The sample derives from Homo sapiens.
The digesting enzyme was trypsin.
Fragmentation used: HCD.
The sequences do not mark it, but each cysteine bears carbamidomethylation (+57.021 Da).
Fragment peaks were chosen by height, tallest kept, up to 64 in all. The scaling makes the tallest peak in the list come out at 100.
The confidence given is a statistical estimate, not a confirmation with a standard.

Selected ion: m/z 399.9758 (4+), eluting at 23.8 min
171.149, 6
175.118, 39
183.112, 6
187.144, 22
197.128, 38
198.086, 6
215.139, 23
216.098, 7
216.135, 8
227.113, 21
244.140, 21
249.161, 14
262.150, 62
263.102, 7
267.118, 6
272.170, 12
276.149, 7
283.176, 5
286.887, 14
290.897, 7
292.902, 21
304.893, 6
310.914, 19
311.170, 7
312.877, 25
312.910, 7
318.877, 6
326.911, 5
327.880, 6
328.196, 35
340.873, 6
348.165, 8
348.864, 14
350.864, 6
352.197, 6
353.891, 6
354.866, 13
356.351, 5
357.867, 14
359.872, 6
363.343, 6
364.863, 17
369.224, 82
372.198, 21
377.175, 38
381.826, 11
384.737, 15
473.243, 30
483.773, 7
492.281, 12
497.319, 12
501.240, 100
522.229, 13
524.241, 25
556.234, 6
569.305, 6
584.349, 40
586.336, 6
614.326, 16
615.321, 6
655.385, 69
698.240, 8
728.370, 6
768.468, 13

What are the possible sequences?
SRQELNTIASKPPR
Confidence: 0.99

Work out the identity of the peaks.
175.118	y1+
272.170	y2+
369.224	y3+
497.319	y4+
249.161	y4++
584.349	y5+
655.385	y6+
328.196	y6++
768.468	y7+
384.737	y7++
492.281	y9++
244.140	b2+
372.198	b3+
501.240	b4+
614.326	b5+
728.370	b6+
352.197	y3-NH3+
483.773	y9-NH3++
227.113	b2-NH3+
473.243	a4+
187.144	internal TI-CO
197.128	internal TI-H2O
198.086	internal NT-H2O
215.139	internal TI
216.098	internal NT
216.135	internal SK

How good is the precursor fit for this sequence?
Calculation gives m/z 399.9759, hence an error of -0.2 ppm.